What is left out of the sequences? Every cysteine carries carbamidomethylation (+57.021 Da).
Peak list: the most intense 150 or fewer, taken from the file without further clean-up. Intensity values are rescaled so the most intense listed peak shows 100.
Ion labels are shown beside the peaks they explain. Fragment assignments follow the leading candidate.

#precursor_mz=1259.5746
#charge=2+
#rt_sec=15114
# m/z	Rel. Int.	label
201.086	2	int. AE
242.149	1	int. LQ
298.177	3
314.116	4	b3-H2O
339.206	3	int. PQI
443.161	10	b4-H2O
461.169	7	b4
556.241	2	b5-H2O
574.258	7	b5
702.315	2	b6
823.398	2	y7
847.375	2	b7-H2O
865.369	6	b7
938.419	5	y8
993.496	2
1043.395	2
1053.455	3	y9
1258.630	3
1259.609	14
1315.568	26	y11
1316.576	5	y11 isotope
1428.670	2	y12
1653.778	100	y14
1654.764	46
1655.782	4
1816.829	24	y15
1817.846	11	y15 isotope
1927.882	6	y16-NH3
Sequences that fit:
1) EMAELQYPQIYVDDLFSDADR, 90%
Modified residues: none; Calculated mass: 2517.1370 Da; Mass error: -0.9 ppm; Explained intensity: 76%; Cleavages seen: 9 of 20; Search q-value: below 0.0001; Protein: enoyl-CoA hydratase (PP_2217, Q88KS2); Organism: Pseudomonas putida; Measured neutral mass: 2517.135 Da; Residues whose order the peaks leave open: E1-E4, P8-Q9, Y11-V12, L15-R21

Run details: Organism of origin: Pseudomonas putida KT2440. Experimental condition: strain: PaW85 (KT2440 isogenic); material: whole cells; genotype: truA deletion; medium: M9 glucose + casamino acids; time: mid-log phase. The digest was prepared with trypsin. Data were collected on LTQ Orbitrap XL.